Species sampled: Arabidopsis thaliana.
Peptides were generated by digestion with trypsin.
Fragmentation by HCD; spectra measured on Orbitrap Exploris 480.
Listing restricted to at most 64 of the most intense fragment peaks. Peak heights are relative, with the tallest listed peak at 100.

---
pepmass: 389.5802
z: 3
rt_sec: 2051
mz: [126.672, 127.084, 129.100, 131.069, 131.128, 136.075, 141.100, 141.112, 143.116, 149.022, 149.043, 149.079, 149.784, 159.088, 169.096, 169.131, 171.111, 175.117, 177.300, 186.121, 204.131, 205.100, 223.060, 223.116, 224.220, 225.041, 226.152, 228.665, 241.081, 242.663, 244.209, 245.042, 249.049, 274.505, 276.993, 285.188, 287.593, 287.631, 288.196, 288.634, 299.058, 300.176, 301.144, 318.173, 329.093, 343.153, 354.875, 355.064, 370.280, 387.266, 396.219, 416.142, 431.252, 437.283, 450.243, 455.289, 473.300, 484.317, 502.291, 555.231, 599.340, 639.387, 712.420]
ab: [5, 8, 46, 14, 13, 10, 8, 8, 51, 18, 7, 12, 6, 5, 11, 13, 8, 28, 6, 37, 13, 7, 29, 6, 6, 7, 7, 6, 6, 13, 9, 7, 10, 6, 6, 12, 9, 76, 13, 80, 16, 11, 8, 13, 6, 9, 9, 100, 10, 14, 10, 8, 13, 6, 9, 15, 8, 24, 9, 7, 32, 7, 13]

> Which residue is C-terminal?
Lysine [K].

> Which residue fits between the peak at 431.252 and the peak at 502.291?
The distance between the peaks is 71.039, which fits the residue mass of alanine (A), 71.037.

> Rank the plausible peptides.
- AVGKVLPALNGK 0.99

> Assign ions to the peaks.
y1-H2O+ 129.10 | a2+ 143.12 | b2+ 171.11 | y2-H2O+ 186.12 | y2+ 204.13 | y6++ 300.18 | y3-NH3+ 301.14 | y3+ 318.17 | y4+ 431.25 | b5-H2O+ 437.28 | b5+ 455.29 | y5+ 502.29 | y6+ 599.34 | y7+ 712.42

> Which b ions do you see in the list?
b2 and b5.

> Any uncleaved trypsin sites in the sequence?
n = 1; after K4.

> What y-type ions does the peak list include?
y2, y3, y4, y5, y6 and y7.

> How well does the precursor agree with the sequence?
Compared with the calculated m/z (389.5800), the error amounts to +0.4 ppm.